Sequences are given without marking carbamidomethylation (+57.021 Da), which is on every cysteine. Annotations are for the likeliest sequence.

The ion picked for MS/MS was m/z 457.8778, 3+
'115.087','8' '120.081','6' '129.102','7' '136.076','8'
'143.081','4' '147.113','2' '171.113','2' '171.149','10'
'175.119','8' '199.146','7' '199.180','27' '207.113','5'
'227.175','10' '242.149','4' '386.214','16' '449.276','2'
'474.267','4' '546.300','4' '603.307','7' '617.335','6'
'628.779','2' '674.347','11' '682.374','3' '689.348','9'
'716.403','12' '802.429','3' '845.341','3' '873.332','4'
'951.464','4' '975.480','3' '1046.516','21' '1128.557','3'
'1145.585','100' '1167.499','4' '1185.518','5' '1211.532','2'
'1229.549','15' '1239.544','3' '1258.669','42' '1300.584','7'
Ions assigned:
| m/z | ion |
|---|---|
| 115.09 | a2 |
| 136.08 | imm Y |
| 143.08 | b2 |
| 175.12 | y1 |
| 386.21 | y3 |
| 845.34 | a9 |
| 873.33 | b9 |
| 1211.53 | y11-H2O |
| 1229.55 | y11 |
| 1300.58 | y12 |
Leading candidate: AAYDNGTSAIPNR with a sodium ion in place of a proton (+21.982 Da); the site is not settled, very low, 25%
Precursor neutral mass: 1370.612 Da

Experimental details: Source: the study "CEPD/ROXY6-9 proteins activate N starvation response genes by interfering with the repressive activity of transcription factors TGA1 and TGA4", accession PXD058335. Species sampled: Arabidopsis thaliana. Conditions of this sample: strain: Col-0; material: root; treatment: biotin 150 µM, 1 h; extract: streptavidin pull-down of biotinylated proteins. The proteins were cleaved with trypsin. The spectra were recorded on Q Exactive HF. Where isotope peaks gave a fragment's charge, it was converted to its singly charged m/z.